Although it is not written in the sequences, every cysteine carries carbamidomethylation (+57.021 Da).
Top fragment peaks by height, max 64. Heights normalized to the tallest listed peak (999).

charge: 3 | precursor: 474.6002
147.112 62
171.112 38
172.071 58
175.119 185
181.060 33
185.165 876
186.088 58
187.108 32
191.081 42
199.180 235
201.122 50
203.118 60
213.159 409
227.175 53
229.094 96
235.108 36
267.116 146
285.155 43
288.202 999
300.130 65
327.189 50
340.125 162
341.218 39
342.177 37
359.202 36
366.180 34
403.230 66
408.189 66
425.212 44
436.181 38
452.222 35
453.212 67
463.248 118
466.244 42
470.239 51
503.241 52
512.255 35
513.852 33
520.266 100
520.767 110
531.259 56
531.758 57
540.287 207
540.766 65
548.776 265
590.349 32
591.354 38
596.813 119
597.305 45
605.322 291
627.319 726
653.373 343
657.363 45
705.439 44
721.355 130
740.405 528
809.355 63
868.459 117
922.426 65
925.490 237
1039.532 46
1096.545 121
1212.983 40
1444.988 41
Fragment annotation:
- 175.119: y1 +R
- 288.202: y2 +L
- 403.230: y3 +D
- 540.287: y4 +H
- 627.319: y5 +S
- 740.405: y6 +I
- 868.459: y7 +Q
- 925.490: y8 +G
- 463.248: y8^2+
- 1039.532: y9 +N
- 520.266: y9^2+
- 1096.545: y10 +G
- 548.776: y10^2+
- 605.322: y11^2+ +L
- 213.159: b2 +VL
- 185.165: a2
- 171.112: int(LG)
- 172.071: int(GN)
- 186.088: int(GQ)
- 199.180: int(LL-28)
- 201.122: int(IS)
- 227.175: int(LL)
- 229.094: int(GNG)
- 285.155: int(LGN)
- 300.130: int(NGQ)
- 340.125: int(SHD)
- 342.177: int(LGNG)
- 520.767: y9^2+ M+1
Candidates, best first:
  VLLGNGQISHDLR - confident, 99%
Modified residues: none; Elemental formula: C61H104N20O19; Calculated mass: 1420.7787 Da; Error: +0.1 ppm; Species: Bdellovibrio bacteriovorus; Measured neutral mass: 1420.779 Da; Order not shown by the fragments: V1-L2

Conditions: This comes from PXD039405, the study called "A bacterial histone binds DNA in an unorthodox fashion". Recorded for this sample: organism: Bdellovibrio bacteriovorus; material: cells; extract: whole cell extract; method: Q Exactive, HCD, 120 min gradient. Peptides were produced with trypsin as the protease. Spectra were acquired by HCD fragmentation.